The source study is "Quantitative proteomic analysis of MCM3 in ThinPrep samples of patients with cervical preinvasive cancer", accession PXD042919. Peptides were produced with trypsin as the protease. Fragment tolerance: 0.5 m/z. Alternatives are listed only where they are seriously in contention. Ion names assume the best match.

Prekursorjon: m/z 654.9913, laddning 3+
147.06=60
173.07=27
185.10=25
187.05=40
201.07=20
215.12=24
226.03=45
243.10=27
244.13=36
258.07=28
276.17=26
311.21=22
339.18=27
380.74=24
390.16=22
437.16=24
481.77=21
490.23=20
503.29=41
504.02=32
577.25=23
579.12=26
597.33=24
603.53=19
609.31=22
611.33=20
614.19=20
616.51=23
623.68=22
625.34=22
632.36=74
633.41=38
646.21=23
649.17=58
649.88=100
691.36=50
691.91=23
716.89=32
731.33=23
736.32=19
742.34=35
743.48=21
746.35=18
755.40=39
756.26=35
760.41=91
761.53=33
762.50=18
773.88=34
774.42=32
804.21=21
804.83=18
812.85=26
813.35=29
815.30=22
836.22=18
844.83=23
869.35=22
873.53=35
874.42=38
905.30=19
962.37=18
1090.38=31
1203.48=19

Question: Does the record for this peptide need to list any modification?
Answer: Yes. Reportable: cyclisation to pyroglutamate on the N-terminus and carbamidomethylation on C6.

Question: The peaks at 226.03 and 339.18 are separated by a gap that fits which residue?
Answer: The gap amounts to 113.15; the matching residue is leucine or isoleucine (L/I) at residue mass 113.08.

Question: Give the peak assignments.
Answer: {"760.41": "y6", "632.36": "y5", "147.06": "y1", "649.17": "parent-H2O^3", "691.36": "y11^2", "226.03": "b2", "503.29": "y4", "755.40": "y12^2", "633.41": "y5+i", "873.53": "y7", "742.34": "b6", "761.53": "y6+i", "504.02": "y12^3", "1090.38": "b9", "813.35": "y13^2", "258.07": "y2-H2O", "339.18": "b3", "276.17": "y2", "437.16": "b4-NH3", "380.74": "y6^2", "844.83": "b14^2", "731.33": "b12^2", "390.16": "y3", "869.35": "y14^2", "311.21": "a3", "743.48": "b6+i", "481.77": "b8^2", "611.33": "y10^2", "1203.48": "b10", "905.30": "b7", "962.37": "b8"}

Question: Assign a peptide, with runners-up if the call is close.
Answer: [Gln->pyro-Glu]-QNLDKC[Carbamidomethyl]YGQIKELNEK
Est. probability: 99%

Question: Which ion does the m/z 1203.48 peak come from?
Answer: m/z 1203.48 is b10: the first 10 residues (QNLDKCYGQI), charge 1+.